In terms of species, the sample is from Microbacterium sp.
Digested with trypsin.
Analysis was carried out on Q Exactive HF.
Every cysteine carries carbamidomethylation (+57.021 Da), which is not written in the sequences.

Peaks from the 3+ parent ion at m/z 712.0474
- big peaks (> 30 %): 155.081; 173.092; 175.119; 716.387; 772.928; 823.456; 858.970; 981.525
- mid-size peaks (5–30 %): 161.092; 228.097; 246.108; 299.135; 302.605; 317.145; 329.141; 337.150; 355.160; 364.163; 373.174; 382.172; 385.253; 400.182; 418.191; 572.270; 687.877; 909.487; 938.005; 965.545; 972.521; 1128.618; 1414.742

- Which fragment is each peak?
  175.119 y1 +R
385.253 y3 +PL
687.877 y12^2
716.387 y13^2 +G
772.928 y14^2 +I
823.456 y15^2 +T
858.970 y16^2 +A
909.487 y17^2 +T
938.005 y18^2 +G
981.525 y19^2 +S
173.092 b2 +AT
317.145 b4 +SG
418.191 b5 +T
965.545 y8-NH3
1128.618 y9-NH3
1414.742 y13-NH3
972.521 y19-H2O^2
155.081 b2-H2O
299.135 b4-H2O
400.182 b5-H2O
572.270 b7-H2O
228.097 int. TSG-H2O
246.108 int. TSG

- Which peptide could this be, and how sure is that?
  ATSGTATIGGATYAELRQPLR (near certain)

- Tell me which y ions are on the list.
  y1, y3, y12, y13, y14, y15, y16, y17, y18 and y19.

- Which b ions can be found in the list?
  b2, b4 and b5.

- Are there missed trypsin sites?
  n = 1; after R17.

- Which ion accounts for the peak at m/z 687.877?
  m/z 687.877, ion y12^2, the last 12 residues (GATYAELRQPLR), charge 2+.